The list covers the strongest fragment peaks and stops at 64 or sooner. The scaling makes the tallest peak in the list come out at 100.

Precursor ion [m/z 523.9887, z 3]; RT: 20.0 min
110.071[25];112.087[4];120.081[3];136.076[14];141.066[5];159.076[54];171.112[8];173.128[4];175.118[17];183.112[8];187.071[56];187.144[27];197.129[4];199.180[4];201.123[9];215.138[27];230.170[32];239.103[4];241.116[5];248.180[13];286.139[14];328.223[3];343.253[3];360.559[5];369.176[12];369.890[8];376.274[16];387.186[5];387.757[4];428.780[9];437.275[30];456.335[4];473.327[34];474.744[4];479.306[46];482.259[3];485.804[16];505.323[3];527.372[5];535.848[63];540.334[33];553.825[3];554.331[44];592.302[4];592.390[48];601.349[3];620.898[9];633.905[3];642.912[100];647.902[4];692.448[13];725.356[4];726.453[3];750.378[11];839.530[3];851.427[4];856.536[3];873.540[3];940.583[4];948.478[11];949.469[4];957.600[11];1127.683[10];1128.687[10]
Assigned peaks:
y1	376.27
y2	473.33
y5++	428.78
y6	957.60
y6++	479.31
y7++	535.85
y8++	592.39
y9++	642.91
y10++	692.45
b2	187.07
b3	286.14
b4	387.19
y4-NH3	726.45
y5-NH3	839.53
y6-NH3	940.58
y9-H2O++	633.91
b4-H2O	369.18
b5-H2O	482.26
a2	159.08
internal-AV	171.11
internal-VT-CO	173.13
internal-VT-H2O	183.11
internal-TL-CO	187.14
internal-TL-H2O	197.13
internal-VT	201.12
internal-TL	215.14
internal-TLI	328.22
immonium R-NH3	112.09
tag ion	230.17
Matches:
- DAVTLITLNRPK[TMT6plex] (99%)
Modified residues: a TMT 6/10/11-plex tag on K12 | Chemical formula: C67[13C]4H125N18[15N]O20 | Calculated mass: 1568.9453 Da | Precursor error: -0.6 ppm | Taxon: Qipengyuania flava | Precursor neutral mass: 1568.944 Da

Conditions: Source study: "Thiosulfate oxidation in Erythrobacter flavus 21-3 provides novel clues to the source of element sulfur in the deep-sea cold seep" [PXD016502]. The sample under study is from Qipengyuania flava. The sample: strain: 21-3; genome: CP032228; material: cells; genotype: wild type; medium: 2216E marine broth in artificial seawater. Proteins were digested with trypsin. Instrument: Q Exactive Plus, HCD.